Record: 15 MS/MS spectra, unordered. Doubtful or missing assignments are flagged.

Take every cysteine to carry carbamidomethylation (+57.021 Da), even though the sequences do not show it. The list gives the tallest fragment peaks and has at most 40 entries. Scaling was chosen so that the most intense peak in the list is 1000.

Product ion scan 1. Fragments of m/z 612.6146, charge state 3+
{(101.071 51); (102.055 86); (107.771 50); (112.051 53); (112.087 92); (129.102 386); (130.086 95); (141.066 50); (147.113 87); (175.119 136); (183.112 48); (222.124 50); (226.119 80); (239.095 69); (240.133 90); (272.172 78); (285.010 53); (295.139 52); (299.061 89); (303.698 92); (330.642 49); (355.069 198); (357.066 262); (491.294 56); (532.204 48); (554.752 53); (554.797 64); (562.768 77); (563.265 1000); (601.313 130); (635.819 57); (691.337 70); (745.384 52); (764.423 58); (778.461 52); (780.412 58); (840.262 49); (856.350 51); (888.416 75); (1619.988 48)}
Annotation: -
Ranking: no reliable match

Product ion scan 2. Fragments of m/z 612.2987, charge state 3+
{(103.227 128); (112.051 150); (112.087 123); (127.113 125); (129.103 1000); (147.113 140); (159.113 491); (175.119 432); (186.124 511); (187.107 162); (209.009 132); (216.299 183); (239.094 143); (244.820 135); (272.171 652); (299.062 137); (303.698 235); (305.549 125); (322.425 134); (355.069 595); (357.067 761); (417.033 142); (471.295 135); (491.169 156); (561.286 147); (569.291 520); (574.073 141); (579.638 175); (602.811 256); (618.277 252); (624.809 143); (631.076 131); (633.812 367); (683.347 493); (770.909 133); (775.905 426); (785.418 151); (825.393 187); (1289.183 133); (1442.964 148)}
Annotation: -
Ranking: none found

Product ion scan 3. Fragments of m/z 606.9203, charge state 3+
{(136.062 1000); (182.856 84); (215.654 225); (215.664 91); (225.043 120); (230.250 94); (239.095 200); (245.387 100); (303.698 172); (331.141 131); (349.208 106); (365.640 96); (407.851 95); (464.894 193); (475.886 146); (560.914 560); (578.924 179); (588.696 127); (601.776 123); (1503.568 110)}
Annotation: -
Ranking: not identified

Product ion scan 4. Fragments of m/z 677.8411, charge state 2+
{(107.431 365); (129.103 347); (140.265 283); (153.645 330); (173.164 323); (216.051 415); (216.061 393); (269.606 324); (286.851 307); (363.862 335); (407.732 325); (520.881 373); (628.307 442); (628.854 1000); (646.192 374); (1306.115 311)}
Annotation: -
Ranking: no reliable match

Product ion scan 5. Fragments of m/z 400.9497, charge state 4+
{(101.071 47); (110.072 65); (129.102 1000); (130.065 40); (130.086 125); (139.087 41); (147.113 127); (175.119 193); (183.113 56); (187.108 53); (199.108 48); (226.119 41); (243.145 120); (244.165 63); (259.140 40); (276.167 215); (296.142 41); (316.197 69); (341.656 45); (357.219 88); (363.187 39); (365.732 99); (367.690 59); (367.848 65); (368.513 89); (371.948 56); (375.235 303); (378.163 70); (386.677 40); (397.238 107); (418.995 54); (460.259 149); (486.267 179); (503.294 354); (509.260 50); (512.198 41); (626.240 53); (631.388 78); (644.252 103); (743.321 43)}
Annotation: -
Ranking: no peptide assigned

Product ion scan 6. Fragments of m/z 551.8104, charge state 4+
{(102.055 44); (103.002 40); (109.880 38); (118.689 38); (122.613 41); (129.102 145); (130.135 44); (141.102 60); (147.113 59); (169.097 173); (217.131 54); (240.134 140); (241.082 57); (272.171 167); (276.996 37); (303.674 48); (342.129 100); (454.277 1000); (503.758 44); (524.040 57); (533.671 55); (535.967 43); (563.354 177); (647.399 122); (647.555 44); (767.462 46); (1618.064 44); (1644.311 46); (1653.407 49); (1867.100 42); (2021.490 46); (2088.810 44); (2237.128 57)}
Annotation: -
Ranking: not identified

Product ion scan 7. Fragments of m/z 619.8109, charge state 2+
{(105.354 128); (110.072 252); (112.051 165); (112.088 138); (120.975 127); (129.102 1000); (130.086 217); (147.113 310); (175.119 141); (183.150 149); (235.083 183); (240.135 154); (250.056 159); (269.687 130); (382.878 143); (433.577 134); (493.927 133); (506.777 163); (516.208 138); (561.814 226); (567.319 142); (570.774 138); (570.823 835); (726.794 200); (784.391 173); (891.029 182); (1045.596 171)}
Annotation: -
Ranking: no confident match

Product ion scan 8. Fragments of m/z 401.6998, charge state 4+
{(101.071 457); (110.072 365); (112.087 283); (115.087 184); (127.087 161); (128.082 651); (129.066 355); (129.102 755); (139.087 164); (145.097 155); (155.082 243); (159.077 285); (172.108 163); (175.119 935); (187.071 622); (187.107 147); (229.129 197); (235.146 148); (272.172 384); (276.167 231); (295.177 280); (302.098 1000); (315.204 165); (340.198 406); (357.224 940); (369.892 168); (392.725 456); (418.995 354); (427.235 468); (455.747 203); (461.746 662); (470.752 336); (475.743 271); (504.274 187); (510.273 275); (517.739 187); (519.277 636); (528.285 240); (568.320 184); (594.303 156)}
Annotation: -
Ranking: unassigned

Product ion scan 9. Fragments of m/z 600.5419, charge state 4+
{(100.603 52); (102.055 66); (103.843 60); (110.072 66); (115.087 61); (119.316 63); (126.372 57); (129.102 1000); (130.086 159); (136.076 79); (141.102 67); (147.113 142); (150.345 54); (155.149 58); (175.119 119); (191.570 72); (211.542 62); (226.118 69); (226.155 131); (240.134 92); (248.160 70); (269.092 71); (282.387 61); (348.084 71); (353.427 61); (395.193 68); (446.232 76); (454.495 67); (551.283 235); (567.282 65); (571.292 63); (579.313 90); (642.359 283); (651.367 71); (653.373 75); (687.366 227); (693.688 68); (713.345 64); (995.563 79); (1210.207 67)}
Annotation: -
Ranking: unidentified

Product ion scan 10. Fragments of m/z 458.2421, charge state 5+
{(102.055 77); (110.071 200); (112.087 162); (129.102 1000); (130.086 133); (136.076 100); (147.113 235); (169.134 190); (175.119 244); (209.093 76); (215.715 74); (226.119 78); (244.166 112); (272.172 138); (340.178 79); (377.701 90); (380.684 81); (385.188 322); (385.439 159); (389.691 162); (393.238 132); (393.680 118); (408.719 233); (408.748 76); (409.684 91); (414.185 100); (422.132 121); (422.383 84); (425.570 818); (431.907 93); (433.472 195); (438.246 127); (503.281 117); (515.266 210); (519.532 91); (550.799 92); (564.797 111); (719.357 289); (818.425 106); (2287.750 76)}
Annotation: -
Ranking: none found

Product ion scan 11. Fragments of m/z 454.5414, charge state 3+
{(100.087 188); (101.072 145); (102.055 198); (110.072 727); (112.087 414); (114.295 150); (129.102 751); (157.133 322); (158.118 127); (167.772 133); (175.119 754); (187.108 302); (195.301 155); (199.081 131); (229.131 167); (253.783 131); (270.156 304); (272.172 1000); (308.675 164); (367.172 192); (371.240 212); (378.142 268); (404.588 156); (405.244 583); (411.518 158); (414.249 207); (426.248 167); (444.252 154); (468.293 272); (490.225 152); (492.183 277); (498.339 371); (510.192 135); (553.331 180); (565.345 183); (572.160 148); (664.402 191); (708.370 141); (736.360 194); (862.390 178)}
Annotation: -
Ranking: no peptide assigned

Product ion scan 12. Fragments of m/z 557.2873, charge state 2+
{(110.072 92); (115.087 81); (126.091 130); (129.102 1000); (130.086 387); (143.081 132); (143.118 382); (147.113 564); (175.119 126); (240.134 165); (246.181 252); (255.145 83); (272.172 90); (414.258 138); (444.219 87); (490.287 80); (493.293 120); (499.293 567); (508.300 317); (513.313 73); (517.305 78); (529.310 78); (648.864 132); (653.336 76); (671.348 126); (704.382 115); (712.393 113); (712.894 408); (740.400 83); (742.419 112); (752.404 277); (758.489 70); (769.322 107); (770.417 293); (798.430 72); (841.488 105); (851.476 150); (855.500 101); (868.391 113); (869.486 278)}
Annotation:
| m/z | ion |
|---|---|
| 147.11 | y1 +K |
| 246.18 | y2 +V |
| 758.49 | y7 |
| 769.32 | b7 |
| 868.39 | b8 +V |
| 129.10 | y1-H2O |
| 130.09 | y1-NH3 |
| 414.26 | y8-H3PO4²⁺ |
| 671.35 | b7-H3PO4 |
| 770.42 | b8-H3PO4 |
| 869.49 | b9-H3PO4 |
| 508.30 | prec-H3PO4²⁺ |
Ranking:
#1 TSS(+79.97)SRAVVVK, 70%
#2 T(+79.97)SSSRAVVVK, 10%
#3 TSSS(+79.97)RAVVVK, 10%
#4 TS(+79.97)SSRAVVVK, 5%

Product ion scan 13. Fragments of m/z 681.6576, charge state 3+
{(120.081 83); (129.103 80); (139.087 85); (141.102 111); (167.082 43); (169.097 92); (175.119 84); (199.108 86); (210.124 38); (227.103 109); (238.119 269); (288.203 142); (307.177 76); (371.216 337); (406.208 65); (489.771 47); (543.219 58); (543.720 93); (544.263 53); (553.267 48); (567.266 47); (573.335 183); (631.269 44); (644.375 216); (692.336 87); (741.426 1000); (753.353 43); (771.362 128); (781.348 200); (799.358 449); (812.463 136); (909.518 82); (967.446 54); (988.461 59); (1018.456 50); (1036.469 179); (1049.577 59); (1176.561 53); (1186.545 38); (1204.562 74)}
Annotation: -
Ranking: no reliable match

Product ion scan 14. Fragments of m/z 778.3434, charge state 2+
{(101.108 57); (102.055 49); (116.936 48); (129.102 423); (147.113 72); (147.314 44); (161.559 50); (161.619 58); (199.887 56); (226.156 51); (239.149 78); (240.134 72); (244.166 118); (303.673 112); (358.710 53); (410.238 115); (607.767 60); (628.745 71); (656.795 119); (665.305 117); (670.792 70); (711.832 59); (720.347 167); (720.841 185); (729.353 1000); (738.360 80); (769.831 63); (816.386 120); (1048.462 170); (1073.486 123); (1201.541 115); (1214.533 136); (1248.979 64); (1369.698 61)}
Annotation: -
Ranking: no peptide assigned

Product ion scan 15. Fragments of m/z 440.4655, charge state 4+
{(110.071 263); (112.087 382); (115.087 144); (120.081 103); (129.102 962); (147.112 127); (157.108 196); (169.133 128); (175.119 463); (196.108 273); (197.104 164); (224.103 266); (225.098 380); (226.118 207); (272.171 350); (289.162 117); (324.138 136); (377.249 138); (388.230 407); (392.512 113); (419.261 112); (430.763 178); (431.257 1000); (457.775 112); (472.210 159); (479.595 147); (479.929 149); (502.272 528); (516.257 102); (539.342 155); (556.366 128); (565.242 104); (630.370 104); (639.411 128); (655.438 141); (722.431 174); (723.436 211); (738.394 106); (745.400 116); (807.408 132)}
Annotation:
| m/z | ion |
|---|---|
| 175.12 | y1 +R |
| 289.16 | y2 +N |
| 388.23 | y3 +V |
| 502.27 | y4 +N |
| 630.37 | y5 +K |
| 745.40 | y6 +D |
| 225.10 | b2 +SH |
| 324.14 | b5²⁺ +S(+79.97)VR |
| 472.21 | b9²⁺ |
| 565.24 | b11²⁺ +AD |
| 157.11 | y1-H2O |
| 516.26 | b11-H3PO4²⁺ |
| 197.10 | a2 |
| 226.12 | internal-PAG |
| 110.07 | imm H |
| 112.09 | imm R-NH3 |
Ranking:
#1 SHS(+79.97)VRAPAGADKNVNR, 85%
#2 S(+79.97)HSVRAPAGADKNVNR, 15%

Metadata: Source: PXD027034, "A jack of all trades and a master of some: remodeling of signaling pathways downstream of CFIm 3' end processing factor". The sample under study is from Homo sapiens. The experiment used Q Exactive HF as its mass spectrometer.